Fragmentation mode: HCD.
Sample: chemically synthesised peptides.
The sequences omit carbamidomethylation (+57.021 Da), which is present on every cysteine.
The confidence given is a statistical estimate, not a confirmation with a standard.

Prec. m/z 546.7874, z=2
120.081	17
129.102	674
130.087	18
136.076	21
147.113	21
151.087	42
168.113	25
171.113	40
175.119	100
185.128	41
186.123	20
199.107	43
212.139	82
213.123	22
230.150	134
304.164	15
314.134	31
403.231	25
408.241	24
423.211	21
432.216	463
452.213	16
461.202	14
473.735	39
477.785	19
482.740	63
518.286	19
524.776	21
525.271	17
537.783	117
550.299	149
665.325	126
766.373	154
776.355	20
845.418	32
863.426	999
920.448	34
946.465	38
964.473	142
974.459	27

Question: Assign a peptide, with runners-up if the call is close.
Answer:
1. KTPTDFVER (confidence 99%)

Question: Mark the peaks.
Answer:
m/z 175.12: y1
m/z 304.16: y2
m/z 403.23: y3
m/z 550.30: y4
m/z 665.33: y5
m/z 766.37: y6
m/z 863.43: y7
m/z 432.22: y7++
m/z 964.47: y8
m/z 482.74: y8++
m/z 230.15: b2
m/z 845.42: y7-H2O
m/z 423.21: y7-H2O++
m/z 946.47: y8-H2O
m/z 473.74: y8-H2O++
m/z 212.14: b2-H2O
m/z 213.12: b2-NH3
m/z 525.27: b5-H2O
m/z 537.78: p-H2O++
m/z 171.11: internal-TP-CO
m/z 199.11: internal-TP
m/z 314.13: internal-PTD
m/z 461.20: internal-PTDF
m/z 120.08: F immonium

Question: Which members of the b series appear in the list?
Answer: b2.

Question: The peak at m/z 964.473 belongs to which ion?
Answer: The annotation at m/z 964.473 is y8, which stands for the last 8 residues (TPTDFVER), charge 1+.

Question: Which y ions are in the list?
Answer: y1, y2, y3, y4, y5, y6, y7 and y8.

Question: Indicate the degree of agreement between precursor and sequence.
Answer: The calculated m/z equals 546.7878; accordingly, the error equals -0.8 ppm.